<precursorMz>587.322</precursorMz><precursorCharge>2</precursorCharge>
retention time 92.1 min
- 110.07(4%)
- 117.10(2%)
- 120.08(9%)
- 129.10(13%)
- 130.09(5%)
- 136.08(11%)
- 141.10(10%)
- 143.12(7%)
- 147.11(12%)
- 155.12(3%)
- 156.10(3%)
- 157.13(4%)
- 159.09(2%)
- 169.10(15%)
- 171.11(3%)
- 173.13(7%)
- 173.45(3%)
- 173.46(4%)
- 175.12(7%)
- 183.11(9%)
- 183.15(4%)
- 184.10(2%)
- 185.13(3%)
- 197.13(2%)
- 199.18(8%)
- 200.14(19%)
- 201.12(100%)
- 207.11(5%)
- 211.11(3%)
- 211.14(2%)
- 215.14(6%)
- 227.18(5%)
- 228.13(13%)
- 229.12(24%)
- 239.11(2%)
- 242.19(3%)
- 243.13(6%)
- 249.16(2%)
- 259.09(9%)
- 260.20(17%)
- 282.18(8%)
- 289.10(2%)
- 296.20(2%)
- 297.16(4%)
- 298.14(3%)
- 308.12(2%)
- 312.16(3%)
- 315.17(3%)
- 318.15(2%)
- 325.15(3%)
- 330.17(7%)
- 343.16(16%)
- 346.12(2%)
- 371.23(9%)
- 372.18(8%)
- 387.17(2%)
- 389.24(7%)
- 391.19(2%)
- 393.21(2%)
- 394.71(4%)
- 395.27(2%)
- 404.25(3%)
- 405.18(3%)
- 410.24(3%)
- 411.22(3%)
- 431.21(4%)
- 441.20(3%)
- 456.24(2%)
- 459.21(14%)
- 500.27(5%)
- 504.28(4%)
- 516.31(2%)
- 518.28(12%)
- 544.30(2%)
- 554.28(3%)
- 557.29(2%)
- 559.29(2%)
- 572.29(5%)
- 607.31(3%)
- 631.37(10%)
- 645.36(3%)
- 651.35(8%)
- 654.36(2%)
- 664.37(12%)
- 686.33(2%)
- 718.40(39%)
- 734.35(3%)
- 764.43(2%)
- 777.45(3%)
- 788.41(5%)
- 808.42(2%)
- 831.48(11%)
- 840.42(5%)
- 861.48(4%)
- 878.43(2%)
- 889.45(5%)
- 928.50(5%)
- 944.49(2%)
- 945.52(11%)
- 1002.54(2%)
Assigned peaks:
y1+	147.11
y2+	260.20
y3+	389.24
y4+	518.28
y5+	631.37
y6+	718.40
y7+	831.48
y8+	945.52
b2+	229.12
b3+	343.16
b4+	456.24
y1-H2O+	129.10
y1-NH3+	130.09
y2-H2O+	242.19
y3-H2O+	371.23
y4-H2O+	500.27
y8-NH3+	928.50
b2-H2O+	211.11
b3-H2O+	325.15
a2+	201.12
a3+	315.17
int(LN-CO)	200.14
int(IE-CO)	215.14
int(LN)	228.13
int(IE)	243.13
int(EE)	259.09
int(SIE-H2O)	312.16
int(SIE)	330.17
int(IEE)	372.18
int(SIEE)	459.21
Matches: {"DLNISIEELK": "99%"}
Mods: none
From protein: Endonuclease GajA/Old nuclease/RecF-like AAA domain-containing protein (HMPREF0397_1965, D5RFI0)
Order not fixed by the main ion series: D1-L2

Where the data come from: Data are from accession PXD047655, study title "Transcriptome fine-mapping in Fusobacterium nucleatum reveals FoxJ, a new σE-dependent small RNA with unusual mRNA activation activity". The sample derives from Fusobacterium nucleatum subsp. nucleatum ATCC 23726. Sample details: strain: ATCC 23726; material: cells; genome: NZ_CP028109.1. Peptides were produced with trypsin as the protease. Run on Orbitrap Fusion, fragmented with HCD.